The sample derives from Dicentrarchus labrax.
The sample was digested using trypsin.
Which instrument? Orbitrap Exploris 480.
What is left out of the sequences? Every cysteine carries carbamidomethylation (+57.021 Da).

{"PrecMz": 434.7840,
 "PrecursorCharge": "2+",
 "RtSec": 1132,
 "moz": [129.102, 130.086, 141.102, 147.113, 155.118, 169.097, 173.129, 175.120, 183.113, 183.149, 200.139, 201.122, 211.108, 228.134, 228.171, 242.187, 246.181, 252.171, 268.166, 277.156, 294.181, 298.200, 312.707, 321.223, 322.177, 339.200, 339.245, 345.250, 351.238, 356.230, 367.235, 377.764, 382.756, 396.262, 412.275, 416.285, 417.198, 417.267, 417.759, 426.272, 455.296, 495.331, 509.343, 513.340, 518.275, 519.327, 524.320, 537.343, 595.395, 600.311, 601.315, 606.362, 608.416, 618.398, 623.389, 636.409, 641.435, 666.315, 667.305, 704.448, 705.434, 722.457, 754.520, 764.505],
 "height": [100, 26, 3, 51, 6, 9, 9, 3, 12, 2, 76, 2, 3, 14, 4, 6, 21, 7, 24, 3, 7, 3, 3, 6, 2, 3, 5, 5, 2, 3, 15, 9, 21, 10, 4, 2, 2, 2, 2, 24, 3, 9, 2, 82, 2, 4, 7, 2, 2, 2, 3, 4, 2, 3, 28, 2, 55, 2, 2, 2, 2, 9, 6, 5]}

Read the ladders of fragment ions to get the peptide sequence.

A neutral mass of 867.553 Da follows from the precursor at m/z 434.7840 with charge 2+.

The y ions, taken from the C-terminus, build up from water plus a proton (19.018):
y1 147.113: +128.095 = K
y2 246.181: +99.068 = V
y3 345.250: +99.069 = V
y4 416.285: +71.035 = A
y5 513.340: +97.055 = P
y6 641.435: +128.095 = K
y7 754.520: +113.085 = L/I
Remaining mass between the last y ion and MH+: 114.04 = N

The b series goes from the N-terminus, and its starting value is a proton (1.007):
b2 228.134: +227.127 = a gap that could be A + R, or L/I + N, or Q + V
b3 356.230: +128.096 = K
b5 524.320: +168.090 = a gap that could be A + P
b6 623.389: +99.069 = V
b7 722.457: +99.068 = V
Beyond the last b ion, up to the whole peptide (MH+, less water): 128.09 = K

The peptide that matches is NLKPAVVK, with a calculated mass of 867.554 Da. Caveat: nothing in these steps tells L from I.

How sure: near certain
Annotation:
m/z 147.113: y1
m/z 246.181: y2
m/z 345.250: y3
m/z 416.285: y4
m/z 513.340: y5
m/z 641.435: y6
m/z 321.223: y6++
m/z 754.520: y7
m/z 377.764: y7++
m/z 228.134: b2
m/z 356.230: b3
m/z 524.320: b5
m/z 623.389: b6
m/z 722.457: b7
m/z 129.102: y1-H2O
m/z 130.086: y1-NH3
m/z 228.171: y2-H2O
m/z 312.707: y6-NH3++
m/z 211.108: b2-NH3
m/z 339.200: b3-NH3
m/z 606.362: b6-NH3
m/z 704.448: b7-H2O
m/z 705.434: b7-NH3
m/z 200.139: a2
m/z 595.395: a6
m/z 426.272: parent-NH3++
m/z 141.102: int. PA-CO
m/z 169.097: int. PA
m/z 242.187: int. LK
m/z 268.166: int. PAV
m/z 367.235: int. PAVV
m/z 396.262: int. KPAV